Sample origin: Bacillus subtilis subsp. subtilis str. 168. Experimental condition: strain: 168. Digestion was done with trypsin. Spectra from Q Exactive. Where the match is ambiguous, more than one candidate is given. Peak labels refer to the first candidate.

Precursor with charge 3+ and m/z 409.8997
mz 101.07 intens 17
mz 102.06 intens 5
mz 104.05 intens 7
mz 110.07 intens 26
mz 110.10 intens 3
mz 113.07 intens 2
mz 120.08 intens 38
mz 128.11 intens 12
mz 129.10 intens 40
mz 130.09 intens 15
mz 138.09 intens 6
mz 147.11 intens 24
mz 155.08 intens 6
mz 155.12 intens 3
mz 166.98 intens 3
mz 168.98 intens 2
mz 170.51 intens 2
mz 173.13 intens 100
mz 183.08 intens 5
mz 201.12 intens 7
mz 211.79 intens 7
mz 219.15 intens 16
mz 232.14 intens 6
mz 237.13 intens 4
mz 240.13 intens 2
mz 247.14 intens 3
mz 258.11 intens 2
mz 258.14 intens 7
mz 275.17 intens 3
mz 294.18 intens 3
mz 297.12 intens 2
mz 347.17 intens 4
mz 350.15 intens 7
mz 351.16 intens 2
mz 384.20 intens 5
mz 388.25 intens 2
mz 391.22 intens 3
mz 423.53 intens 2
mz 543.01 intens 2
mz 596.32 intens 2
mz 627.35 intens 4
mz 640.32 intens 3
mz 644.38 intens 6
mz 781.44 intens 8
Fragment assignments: y1 (147.11), y2 (275.17), y2++ (138.09), y3 (388.25), y5 (644.38), y6 (781.44), y6++ (391.22), b2 (201.12), y1-H2O (129.10), y1-NH3 (130.09), y2-NH3 (258.14), y5-NH3 (627.35), a2 (173.13), internal VF-CO (219.15), internal VH (237.13), internal VF (247.14), internal FVH (384.20), immonium Q (101.07), immonium H (110.07), immonium F (120.08)
Candidate: TVFVHQQLQK
Certainty: 99%
Elemental formula: C56H90N16O15
Monoisotopic mass: 1226.6772 Da
Explained intensity: 78%
Backbone bonds with an ion: 6 of 9
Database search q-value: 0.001
Protein match: Surfactin synthase subunit 2 (srfAB, Q04747)
Position in protein: 65-74
Species: Bacillus subtilis
Residues whose order the peaks leave open: T1-V2, F3-V4